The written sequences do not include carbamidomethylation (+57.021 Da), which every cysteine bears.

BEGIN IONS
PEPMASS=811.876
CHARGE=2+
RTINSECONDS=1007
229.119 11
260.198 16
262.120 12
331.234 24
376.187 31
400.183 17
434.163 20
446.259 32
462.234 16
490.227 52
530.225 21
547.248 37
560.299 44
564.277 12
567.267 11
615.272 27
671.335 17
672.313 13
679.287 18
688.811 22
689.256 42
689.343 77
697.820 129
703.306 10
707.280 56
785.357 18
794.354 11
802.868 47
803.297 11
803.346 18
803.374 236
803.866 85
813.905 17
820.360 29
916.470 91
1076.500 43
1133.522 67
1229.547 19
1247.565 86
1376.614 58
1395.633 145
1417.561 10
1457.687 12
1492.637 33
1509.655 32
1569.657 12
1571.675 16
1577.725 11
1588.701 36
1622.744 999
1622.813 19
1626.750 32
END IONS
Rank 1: LDFNGCLNENDALK
Match confidence: 99%
Mods: only the fixed ones | Elemental formula: C68H107N19O25S | Calculated mass: 1621.7406 Da | Explained intensity: 82% | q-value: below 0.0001 | Source protein: Enolase C-terminal domain-containing protein (Amuc_1816, B2UN23) | Residues: 147-160 | Protein's organism: Akkermansia muciniphila | Residues whose order the peaks leave open: L13-K14
Assignments:
  260.20 y2
  331.23 y3
  446.26 y4
  560.30 y5
  689.34 y6
  803.37 y7
  916.47 y8
  1076.50 y9
  1133.52 y10
  567.27 y10²⁺
  1247.57 y11
  697.82 y12²⁺
  1509.66 y13
  229.12 b2
  376.19 b3
  490.23 b4
  547.25 b5
  707.28 b6
  820.36 b7
  671.34 y6-H2O
  672.31 y6-NH3
  1229.55 y11-H2O
  615.27 y11-H2O²⁺
  1376.61 y12-H2O
  688.81 y12-H2O²⁺
  1492.64 y13-NH3
  530.23 b5-NH3
  803.35 b7-NH3
  462.23 a4
  679.29 a6
  802.87 prec-H2O²⁺
  1622.74 prec
  434.16 int. DFNG

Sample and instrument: Species sampled: Akkermansia muciniphila ATCC BAA-835. Recorded for this sample: strain: ATCC BAA-835; treatment: monoculture; medium: BHI base medium; material: cell pellet; time: 24 h. Enzymatic digestion was performed using trypsin. These spectra were measured on timsTOF Pro.